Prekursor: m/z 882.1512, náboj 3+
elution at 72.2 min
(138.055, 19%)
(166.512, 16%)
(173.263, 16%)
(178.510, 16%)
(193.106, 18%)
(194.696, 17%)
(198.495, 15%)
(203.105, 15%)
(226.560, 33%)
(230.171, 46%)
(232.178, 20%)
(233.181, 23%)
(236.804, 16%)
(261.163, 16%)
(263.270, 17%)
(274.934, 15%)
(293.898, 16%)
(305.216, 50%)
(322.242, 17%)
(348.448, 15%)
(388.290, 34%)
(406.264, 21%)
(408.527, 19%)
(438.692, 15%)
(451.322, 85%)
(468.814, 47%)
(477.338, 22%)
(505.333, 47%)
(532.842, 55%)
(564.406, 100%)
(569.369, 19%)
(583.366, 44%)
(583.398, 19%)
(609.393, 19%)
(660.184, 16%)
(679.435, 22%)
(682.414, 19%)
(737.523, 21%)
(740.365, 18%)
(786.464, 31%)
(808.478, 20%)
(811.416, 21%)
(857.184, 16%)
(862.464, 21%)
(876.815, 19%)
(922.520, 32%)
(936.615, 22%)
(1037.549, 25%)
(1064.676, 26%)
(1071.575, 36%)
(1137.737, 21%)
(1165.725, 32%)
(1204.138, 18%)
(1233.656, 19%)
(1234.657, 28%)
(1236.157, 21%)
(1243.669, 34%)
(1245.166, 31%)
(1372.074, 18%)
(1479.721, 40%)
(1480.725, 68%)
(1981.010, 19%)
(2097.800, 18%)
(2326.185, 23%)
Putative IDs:
1. [+304.2071]-K[+304.2071]AQQTPTEDDNEDLK[+304.2071]: 0.99
Formula: C94[13C]21H189N23[15N]6O40 | From protein: Microtubule cross-linking factor 3 (Mtcl3, Q6NZL0) | Residues: 510-524 | Species: Mus musculus | Neutral mass: 2643.432 Da | Order not shown by the fragments: A2-Q3, P6-T7, E8-D9
Labelled peaks: tag ion 305.216, y1 451.322, b3++ 468.814, b4++ 532.842, y2 564.406, b5++ 583.366, y3 679.435, b7++ 682.414, b1 737.523, y10++ 740.365, y4 808.478, y5 922.520, b3 936.615, y6 1037.549, b4 1064.676, a5 1137.737, b5 1165.725, y10 1479.721, y10 M+1 1480.725

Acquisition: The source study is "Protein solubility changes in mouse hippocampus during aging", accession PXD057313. Sample organism: Mus musculus. Sample conditions: run type: fraction series; material: hippocampus; fraction: 40. The proteins underwent trypsin digestion. Spectra from Orbitrap Exploris 480, fragmentation method HCD.